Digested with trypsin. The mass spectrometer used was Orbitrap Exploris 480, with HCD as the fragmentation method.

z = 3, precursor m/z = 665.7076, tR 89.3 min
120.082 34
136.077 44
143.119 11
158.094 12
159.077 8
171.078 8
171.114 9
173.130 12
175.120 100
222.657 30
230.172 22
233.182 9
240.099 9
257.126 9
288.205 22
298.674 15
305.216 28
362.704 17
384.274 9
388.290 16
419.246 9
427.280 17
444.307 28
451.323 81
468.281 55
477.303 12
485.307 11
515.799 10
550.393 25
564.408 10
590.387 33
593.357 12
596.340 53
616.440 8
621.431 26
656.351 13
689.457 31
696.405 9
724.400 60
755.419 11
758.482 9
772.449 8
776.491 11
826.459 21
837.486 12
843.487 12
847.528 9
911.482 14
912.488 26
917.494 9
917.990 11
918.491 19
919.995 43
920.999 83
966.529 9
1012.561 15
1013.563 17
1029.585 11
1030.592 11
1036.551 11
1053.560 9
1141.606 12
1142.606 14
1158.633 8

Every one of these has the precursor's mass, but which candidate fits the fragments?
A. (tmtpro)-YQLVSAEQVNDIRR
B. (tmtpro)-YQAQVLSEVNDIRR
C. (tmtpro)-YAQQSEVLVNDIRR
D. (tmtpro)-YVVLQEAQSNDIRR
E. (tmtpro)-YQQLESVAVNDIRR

It is E, (tmtpro)-YQQLESVAVNDIRR.

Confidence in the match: 99%
Peak assignments: {"175.120": "y1", "724.400": "b3", "468.281": "b1", "596.340": "b2", "136.077": "Y immonium", "222.657": "y3++", "305.216": "tag ion", "444.307": "y3", "826.459": "y7-NH3", "1013.563": "y9-NH3 iso1", "427.280": "y3-NH3", "1012.561": "y9-NH3", "1142.606": "y10-NH3 iso1", "656.351": "y5-NH3", "1141.606": "y10-NH3", "837.486": "b4", "158.094": "y1-NH3", "843.487": "y7", "755.419": "y6-NH3", "143.119": "internal VA-CO", "1030.592": "y9 iso1", "1029.585": "y9", "966.529": "b5", "1053.560": "b6", "696.405": "a3", "171.114": "internal VA", "257.126": "internal QQ", "1158.633": "y10", "772.449": "y6"}